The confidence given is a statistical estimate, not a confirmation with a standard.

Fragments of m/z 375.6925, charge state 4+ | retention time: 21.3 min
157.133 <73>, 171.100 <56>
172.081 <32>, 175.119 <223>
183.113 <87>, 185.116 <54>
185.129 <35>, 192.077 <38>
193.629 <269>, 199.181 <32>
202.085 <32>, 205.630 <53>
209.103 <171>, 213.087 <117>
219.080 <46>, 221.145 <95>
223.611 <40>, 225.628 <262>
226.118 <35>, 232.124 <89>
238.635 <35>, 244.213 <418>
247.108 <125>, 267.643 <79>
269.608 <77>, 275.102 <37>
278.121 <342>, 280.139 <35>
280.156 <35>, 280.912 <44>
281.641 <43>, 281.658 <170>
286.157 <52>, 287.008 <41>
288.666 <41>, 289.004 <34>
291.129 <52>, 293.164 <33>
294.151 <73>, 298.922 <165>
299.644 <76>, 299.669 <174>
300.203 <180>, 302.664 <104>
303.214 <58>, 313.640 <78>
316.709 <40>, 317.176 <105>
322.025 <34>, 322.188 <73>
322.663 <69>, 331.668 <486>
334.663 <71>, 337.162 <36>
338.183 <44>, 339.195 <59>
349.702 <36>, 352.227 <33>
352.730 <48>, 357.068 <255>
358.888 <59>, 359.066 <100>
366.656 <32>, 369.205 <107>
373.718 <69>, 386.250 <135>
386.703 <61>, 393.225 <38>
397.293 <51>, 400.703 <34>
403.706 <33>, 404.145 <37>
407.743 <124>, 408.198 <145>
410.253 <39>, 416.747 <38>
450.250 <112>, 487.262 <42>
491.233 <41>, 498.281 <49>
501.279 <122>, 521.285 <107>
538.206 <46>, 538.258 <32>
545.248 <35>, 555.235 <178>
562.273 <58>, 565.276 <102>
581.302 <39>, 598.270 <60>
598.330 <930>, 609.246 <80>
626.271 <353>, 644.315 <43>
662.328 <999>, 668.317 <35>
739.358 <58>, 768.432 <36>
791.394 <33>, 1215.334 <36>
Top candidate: IAHAQM[Oxidation]AVPDM[Oxidation]KR, 99%
Modifications: oxidation on M6 and oxidation on M11
Calculated monoisotopic mass: 1498.7385 Da
Explained intensity: 45%
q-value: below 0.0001
Order taken from the database: I1-A2
Labelled peaks:
157.133 a2
175.119 y1
185.129 b2
193.629 y3-CH4SO^2+
225.628 y3^2+
280.139 int. AHA
299.669 y5-CH4SO^2+
303.214 y2
322.188 b3
322.663 y5-H2O^2+
331.668 y5^2+
334.663 b6^2+
337.162 int. HAQ
386.250 y3-CH4SO
393.225 b4
408.198 int. AHAQ
450.250 y3
501.279 y4-CH4SO
521.285 b5
565.276 y4
598.330 y5-CH4SO
644.315 y5-H2O
662.328 y5
668.317 b6
739.358 b7
768.432 y7-CH4SO

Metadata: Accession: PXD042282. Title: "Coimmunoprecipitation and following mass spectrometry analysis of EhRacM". The sample analysed here came from Entamoeba histolytica HM-1:IMSS. Experimental condition: strain: HM-1:IMSS; material: trophozoites; genotype: HA-EhRacM overexpression; treatment: DSP crosslinking; medium: BIS medium; extract: anti-HA co-immunoprecipitation eluate. The digest was prepared with trypsin. What were the spectra measured on? Orbitrap Fusion Lumos.